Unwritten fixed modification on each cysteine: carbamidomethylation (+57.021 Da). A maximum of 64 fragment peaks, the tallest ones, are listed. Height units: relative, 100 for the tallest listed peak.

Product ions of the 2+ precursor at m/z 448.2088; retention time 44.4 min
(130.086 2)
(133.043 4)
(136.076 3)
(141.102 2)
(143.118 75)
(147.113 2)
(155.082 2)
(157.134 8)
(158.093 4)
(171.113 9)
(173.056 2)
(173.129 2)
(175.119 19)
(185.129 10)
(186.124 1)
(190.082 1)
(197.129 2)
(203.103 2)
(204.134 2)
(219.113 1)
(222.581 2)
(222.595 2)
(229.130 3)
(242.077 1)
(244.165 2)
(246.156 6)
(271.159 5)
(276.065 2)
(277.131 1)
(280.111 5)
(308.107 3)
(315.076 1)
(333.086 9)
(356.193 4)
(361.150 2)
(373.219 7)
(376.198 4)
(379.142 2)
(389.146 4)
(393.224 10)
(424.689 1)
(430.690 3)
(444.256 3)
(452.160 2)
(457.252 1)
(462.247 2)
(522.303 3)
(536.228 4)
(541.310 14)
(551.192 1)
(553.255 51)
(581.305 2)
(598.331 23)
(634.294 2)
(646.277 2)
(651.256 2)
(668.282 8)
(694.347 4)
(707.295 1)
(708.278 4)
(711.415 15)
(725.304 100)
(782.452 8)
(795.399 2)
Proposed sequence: GIGDCFAR
Confidence: very strong
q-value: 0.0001
Protein match: ADP/ATP translocase (KK1_014233, A0A151SVI3)
Residues: 117-124
Taxon: Cajanus cajan
Observed mass: 894.403 Da
Stretches of unproven order: G1-I2
Fragment assignments: Imm-C(cam) at 133.043, a2 at 143.118, y1-NH3 at 158.093, b2 at 171.113, internal GD at 173.056, y1 at 175.119, internal FA at 219.113, y2-NH3 at 229.130, y2 at 246.156, internal DC at 276.065, y4++ at 277.131, internal CF-CO at 280.111, internal CF at 308.107, internal GDC at 333.086, y3-NH3 at 376.198, internal CFA at 379.142, y3 at 393.224, y4-NH3 at 536.228, y4 at 553.255, y5-NH3 at 651.256, y5 at 668.282, y6-H2O at 707.295, y6-NH3 at 708.278, y6 at 725.304

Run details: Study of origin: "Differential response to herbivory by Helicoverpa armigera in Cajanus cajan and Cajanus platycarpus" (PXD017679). The sample material stems from Cajanus cajan. Leaf protein extraction, FASP digestion with trypsin, C18 stage-tip cleanup, LC-MS/MS on Q Exactive HF. Recorded for this sample: material: leaf. The peptides result from digestion with trypsin. MS/MS acquired on Q Exactive HF.